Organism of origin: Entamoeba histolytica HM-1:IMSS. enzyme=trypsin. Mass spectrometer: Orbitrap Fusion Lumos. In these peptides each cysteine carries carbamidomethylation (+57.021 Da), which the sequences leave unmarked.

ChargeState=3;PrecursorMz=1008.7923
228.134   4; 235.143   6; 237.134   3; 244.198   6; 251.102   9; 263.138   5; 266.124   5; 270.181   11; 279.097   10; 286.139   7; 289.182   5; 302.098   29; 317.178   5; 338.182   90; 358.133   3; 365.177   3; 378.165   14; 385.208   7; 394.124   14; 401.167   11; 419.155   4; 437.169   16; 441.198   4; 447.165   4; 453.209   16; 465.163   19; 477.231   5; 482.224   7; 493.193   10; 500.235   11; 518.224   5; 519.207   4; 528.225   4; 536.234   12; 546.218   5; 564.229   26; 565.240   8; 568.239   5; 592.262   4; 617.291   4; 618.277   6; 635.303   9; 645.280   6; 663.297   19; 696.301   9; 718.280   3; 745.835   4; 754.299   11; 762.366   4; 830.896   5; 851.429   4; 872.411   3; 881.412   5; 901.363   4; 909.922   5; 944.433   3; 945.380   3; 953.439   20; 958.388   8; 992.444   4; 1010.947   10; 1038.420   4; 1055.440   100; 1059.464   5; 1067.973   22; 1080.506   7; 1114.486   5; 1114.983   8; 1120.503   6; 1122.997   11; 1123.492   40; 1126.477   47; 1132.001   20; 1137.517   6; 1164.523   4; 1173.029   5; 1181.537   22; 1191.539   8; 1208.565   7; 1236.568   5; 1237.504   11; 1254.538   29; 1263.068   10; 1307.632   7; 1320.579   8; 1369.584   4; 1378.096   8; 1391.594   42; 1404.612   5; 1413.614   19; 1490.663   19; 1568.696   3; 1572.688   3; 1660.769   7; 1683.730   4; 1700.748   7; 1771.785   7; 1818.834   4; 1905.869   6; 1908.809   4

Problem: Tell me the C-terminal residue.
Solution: R, arginine.

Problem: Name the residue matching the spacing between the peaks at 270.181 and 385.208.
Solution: A gap of 115.027 fits aspartate (D), residue mass 115.027.

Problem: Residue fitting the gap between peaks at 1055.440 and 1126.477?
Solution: Subtraction gives 71.037, which matches the residue mass of alanine (A) (71.037).

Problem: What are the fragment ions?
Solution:
228.134,internal VQ
235.143,internal YV-CO
237.134,internal VH
251.102,internal DY-CO
263.138,internal YV
266.124,internal HQ
270.181,b3
279.097,internal DY
286.139,internal VAD
302.098,internal ADD
338.182,y2
358.133,internal QND
378.165,internal DYV
385.208,b4
394.124,internal DDY
401.167,internal VADD
453.209,y3
465.163,internal ADDY
482.224,b5-H2O
493.193,internal DDYV
500.235,b5
528.225,y9 2+
568.239,y4
635.303,a6
663.297,b6
696.301,y12 2+
745.835,y13 2+
754.299,y6
762.366,b7
872.411,b8-H2O
881.412,y16 2+
901.363,y7
909.922,y17 2+
944.433,y18-H2O 2+
953.439,y18 2+
958.388,y8
1010.947,y19 2+
1038.420,y9-NH3
1055.440,y9
1059.464,y20-NH3 2+
1067.973,y20 2+
1122.997,y21-H2O 2+
1123.492,y21-NH3 2+
1126.477,y10
1132.001,y21 2+
1173.029,y22-NH3 2+
1181.537,y22 2+
1237.504,y11-NH3
1254.538,y11
1263.068,y23 2+
1320.579,y24 2+
1369.584,y25-NH3 2+
1378.096,y25 2+
1391.594,y12
1413.614,y26 2+
1490.663,y13
1660.769,y15
1818.834,y17
1905.869,y18

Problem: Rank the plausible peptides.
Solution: VVADDYVQNDSGTGIVHQAPGFGEDDYR
Assignment confidence: firm
Not ruled out: n/a